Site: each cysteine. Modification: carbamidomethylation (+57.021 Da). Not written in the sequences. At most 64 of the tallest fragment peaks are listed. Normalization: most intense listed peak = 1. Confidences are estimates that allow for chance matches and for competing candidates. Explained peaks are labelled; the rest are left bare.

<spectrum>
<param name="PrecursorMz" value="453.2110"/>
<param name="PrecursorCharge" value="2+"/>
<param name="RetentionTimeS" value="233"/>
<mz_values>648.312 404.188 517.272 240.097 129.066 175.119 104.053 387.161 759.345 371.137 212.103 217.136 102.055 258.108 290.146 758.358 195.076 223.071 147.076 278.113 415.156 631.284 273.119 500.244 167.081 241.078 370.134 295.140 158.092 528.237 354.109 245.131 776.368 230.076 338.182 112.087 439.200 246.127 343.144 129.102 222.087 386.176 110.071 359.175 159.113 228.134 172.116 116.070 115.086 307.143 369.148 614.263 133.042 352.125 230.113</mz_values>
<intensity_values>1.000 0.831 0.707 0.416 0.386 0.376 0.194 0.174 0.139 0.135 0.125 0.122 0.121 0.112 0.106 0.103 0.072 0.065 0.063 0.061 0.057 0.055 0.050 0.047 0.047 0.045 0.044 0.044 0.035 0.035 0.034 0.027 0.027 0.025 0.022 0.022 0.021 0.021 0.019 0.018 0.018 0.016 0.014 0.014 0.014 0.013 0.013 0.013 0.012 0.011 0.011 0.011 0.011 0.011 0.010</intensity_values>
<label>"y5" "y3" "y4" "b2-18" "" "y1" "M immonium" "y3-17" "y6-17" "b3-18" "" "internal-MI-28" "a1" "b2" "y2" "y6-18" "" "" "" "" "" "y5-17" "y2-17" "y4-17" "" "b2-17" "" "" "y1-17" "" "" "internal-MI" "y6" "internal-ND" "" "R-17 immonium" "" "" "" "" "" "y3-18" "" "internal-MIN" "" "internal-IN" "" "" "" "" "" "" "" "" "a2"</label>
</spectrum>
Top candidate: EQMINDR [99%]
Precursor error: +0.2 ppm | Intensity explained: 79% | Bond coverage: 6 of 6 | Observed mass: 904.407 Da | Order not fixed by the main ion series: none

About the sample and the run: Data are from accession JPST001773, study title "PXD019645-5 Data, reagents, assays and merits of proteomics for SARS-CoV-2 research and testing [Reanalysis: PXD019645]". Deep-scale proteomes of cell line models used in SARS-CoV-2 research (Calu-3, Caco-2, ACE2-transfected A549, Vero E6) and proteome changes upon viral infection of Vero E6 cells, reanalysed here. The protein sample was treated with trypsin for digestion. Instrument | Orbitrap Fusion Lumos.